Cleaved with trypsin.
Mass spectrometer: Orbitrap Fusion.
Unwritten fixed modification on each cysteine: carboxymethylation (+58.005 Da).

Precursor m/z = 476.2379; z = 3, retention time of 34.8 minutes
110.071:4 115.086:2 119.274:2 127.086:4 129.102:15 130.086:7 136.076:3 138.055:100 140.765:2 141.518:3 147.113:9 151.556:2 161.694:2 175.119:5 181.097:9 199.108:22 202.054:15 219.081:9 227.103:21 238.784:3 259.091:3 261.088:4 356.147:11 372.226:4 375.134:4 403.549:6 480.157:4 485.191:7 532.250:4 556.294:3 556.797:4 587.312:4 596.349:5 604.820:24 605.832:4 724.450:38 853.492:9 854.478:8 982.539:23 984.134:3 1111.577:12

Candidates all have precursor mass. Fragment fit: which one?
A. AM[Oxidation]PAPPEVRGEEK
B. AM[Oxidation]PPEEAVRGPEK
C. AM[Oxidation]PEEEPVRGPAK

AM[Oxidation]PEEEPVRGPAK, option C. In terms of matched b and y ions, the counts are 5 for A, 5 for B and 9 for C.

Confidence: 0.99
Explained peaks: 129.102 is y1-H2O, 130.086 is y1-NH3, 147.113 is y1, 219.081 is b2, 356.147 is internal PEE, 372.226 is y4, 403.549 is y11^3, 485.191 is internal PEEE, 556.294 is y10^2, 556.797 is y10^2 isotope, 604.820 is y11^2, 724.450 is y7, 853.492 is y8, 982.539 is y9, 1111.577 is y10